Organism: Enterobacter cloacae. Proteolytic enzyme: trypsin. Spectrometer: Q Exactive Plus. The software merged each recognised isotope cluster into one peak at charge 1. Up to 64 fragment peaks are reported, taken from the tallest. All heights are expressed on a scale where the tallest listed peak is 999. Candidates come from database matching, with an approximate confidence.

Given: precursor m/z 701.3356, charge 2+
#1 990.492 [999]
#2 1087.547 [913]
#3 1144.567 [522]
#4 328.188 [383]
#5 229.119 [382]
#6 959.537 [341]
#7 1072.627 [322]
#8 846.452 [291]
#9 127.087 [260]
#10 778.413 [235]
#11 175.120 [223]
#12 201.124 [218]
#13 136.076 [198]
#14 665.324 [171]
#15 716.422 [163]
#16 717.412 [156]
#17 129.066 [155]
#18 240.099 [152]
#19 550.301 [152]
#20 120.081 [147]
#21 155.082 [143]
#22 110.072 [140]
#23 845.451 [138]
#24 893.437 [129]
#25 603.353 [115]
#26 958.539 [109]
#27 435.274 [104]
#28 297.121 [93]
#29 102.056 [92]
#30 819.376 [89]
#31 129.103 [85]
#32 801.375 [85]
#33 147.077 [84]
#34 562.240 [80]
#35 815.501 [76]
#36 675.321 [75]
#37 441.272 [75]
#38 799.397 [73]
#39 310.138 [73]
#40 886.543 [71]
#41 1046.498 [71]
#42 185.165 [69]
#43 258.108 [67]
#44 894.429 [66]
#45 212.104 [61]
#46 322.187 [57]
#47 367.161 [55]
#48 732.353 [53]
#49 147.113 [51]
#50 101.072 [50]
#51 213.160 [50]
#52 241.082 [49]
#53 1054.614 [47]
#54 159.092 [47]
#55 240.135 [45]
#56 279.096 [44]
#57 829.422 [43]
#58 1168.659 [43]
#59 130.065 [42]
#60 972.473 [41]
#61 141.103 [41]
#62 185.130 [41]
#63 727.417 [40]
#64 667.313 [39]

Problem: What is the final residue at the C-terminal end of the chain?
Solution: Arginine, symbol R.

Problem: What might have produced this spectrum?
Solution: EQGPPDLDDIFR 99%

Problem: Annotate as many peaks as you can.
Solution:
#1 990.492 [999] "y8"
#2 1087.547 [913] "y9"
#3 1144.567 [522] "y10"
#4 328.188 [383] "?"
#5 229.119 [382] "int DL"
#6 959.537 [341] "?"
#7 1072.627 [322] "?"
#8 846.452 [291] "?"
#9 127.087 [260] "int GP-CO"
#10 778.413 [235] "y6"
#11 175.120 [223] "y1"
#12 201.124 [218] "int DL-CO"
#13 136.076 [198] "?"
#14 665.324 [171] "y5"
#15 716.422 [163] "?"
#16 717.412 [156] "?"
#17 129.066 [155] "?"
#18 240.099 [152] "b2-H2O"
#19 550.301 [152] "y4"
#20 120.081 [147] "immonium F"
#21 155.082 [143] "int GP"
#22 110.072 [140] "?"
#23 845.451 [138] "?"
#24 893.437 [129] "y7"
#25 603.353 [115] "?"
#26 958.539 [109] "?"
#27 435.274 [104] "y3"
#28 297.121 [93] "b3-H2O"
#29 102.056 [92] "a1"
#30 819.376 [89] "?"
#31 129.103 [85] "?"
#32 801.375 [85] "?"
#33 147.077 [84] "?"
#34 562.240 [80] "?"
#35 815.501 [76] "?"
#36 675.321 [75] "?"
#37 441.272 [75] "?"
#38 799.397 [73] "?"
#39 310.138 [73] "?"
#40 886.543 [71] "?"
#41 1046.498 [71] "?"
#42 185.165 [69] "?"
#43 258.108 [67] "b2"
#44 894.429 [66] "?"
#45 212.104 [61] "?"
#46 322.187 [57] "y2"
#47 367.161 [55] "int GPPD"
#48 732.353 [53] "?"
#49 147.113 [51] "?"
#50 101.072 [50] "immonium Q"
#51 213.160 [50] "?"
#52 241.082 [49] "b2-NH3"
#53 1054.614 [47] "?"
#54 159.092 [47] "?"
#55 240.135 [45] "?"
#56 279.096 [44] "?"
#57 829.422 [43] "?"
#58 1168.659 [43] "?"
#59 130.065 [42] "?"
#60 972.473 [41] "y8-H2O"
#61 141.103 [41] "?"
#62 185.130 [41] "?"
#63 727.417 [40] "?"
#64 667.313 [39] "?"

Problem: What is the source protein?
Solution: Protein HflK (DN595_07335, A0AB37VNU9), residues 36 to 47; the same sequence is also encoded elsewhere (other genes: 6).

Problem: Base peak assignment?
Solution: That's y8 at m/z 990.492, in other words the last 8 residues (PDLDDIFR), charge 1+.

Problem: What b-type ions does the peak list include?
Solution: b2.

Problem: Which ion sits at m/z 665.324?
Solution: The ion y5 accounts for m/z 665.324: the last 5 residues (DDIFR), charge 1+.